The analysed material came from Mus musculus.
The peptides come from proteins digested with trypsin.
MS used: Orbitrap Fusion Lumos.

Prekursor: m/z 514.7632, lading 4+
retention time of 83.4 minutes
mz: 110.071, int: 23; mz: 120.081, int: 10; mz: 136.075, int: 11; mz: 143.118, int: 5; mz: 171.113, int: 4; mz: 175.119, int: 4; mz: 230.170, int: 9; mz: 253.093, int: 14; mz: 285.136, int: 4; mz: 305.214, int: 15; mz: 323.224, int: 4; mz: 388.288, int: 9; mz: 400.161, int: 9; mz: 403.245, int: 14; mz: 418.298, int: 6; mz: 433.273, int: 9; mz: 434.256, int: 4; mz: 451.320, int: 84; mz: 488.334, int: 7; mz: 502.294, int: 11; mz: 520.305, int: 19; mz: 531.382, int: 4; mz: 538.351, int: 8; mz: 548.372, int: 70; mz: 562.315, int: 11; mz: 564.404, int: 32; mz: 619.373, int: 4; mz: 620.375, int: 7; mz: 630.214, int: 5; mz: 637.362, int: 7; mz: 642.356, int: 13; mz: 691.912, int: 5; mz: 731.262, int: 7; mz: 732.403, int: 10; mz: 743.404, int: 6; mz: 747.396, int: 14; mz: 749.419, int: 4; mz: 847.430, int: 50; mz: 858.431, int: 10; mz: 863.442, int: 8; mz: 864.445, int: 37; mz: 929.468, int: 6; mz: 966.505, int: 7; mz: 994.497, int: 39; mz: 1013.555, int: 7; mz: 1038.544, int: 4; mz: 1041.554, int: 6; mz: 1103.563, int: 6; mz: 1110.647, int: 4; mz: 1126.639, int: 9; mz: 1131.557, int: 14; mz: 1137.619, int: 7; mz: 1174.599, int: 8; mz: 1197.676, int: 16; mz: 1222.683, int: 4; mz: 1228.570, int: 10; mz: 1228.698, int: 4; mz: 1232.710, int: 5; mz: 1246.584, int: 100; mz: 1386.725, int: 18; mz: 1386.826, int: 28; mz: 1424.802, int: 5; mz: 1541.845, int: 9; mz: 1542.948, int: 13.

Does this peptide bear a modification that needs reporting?
Yes, report a TMTpro tag on K14.

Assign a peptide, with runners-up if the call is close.
RVFITDDFHDMMPK[+304.2071] (0.99)

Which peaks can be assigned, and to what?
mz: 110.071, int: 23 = immonium H; mz: 120.081, int: 10 = b2-17^2; mz: 136.075, int: 11 = ?; mz: 143.118, int: 5 = ?; mz: 171.113, int: 4 = ?; mz: 175.119, int: 4 = ?; mz: 230.170, int: 9 = ?; mz: 253.093, int: 14 = HD internal; mz: 285.136, int: 4 = FH internal; mz: 305.214, int: 15 = tag ion; mz: 323.224, int: 4 = ?; mz: 388.288, int: 9 = ?; mz: 400.161, int: 9 = DFH internal; mz: 403.245, int: 14 = b3; mz: 418.298, int: 6 = ?; mz: 433.273, int: 9 = ?; mz: 434.256, int: 4 = ?; mz: 451.320, int: 84 = y1; mz: 488.334, int: 7 = ?; mz: 502.294, int: 11 = ?; mz: 520.305, int: 19 = ?; mz: 531.382, int: 4 = ?; mz: 538.351, int: 8 = ?; mz: 548.372, int: 70 = y2; mz: 562.315, int: 11 = ?; mz: 564.404, int: 32 = ?; mz: 619.373, int: 4 = ?; mz: 620.375, int: 7 = ?; mz: 630.214, int: 5 = ?; mz: 637.362, int: 7 = ?; mz: 642.356, int: 13 = ?; mz: 691.912, int: 5 = ?; mz: 731.262, int: 7 = ?; mz: 732.403, int: 10 = b6; mz: 743.404, int: 6 = ?; mz: 747.396, int: 14 = ?; mz: 749.419, int: 4 = ?; mz: 847.430, int: 50 = b7; mz: 858.431, int: 10 = ?; mz: 863.442, int: 8 = ?; mz: 864.445, int: 37 = ?; mz: 929.468, int: 6 = ?; mz: 966.505, int: 7 = a8; mz: 994.497, int: 39 = b8; mz: 1013.555, int: 7 = ?; mz: 1038.544, int: 4 = ?; mz: 1041.554, int: 6 = ?; mz: 1103.563, int: 6 = a9; mz: 1110.647, int: 4 = ?; mz: 1126.639, int: 9 = ?; mz: 1131.557, int: 14 = b9; mz: 1137.619, int: 7 = ?; mz: 1174.599, int: 8 = ?; mz: 1197.676, int: 16 = ?; mz: 1222.683, int: 4 = ?; mz: 1228.570, int: 10 = b10-18; mz: 1228.698, int: 4 = ?; mz: 1232.710, int: 5 = ?; mz: 1246.584, int: 100 = b10; mz: 1386.725, int: 18 = ?; mz: 1386.826, int: 28 = ?; mz: 1424.802, int: 5 = ?; mz: 1541.845, int: 9 = ?; mz: 1542.948, int: 13 = ?.

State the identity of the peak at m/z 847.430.
Peak at m/z 847.430, assigned b7: the first 7 residues (RVFITDD), charge 1+.

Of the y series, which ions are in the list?
y1 and y2.

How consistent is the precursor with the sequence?
Taking 514.7633 as the calculated m/z, the error equals -0.3 ppm.

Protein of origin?
Endoplasmin (Hsp90b1, P08113), residues 415 to 428.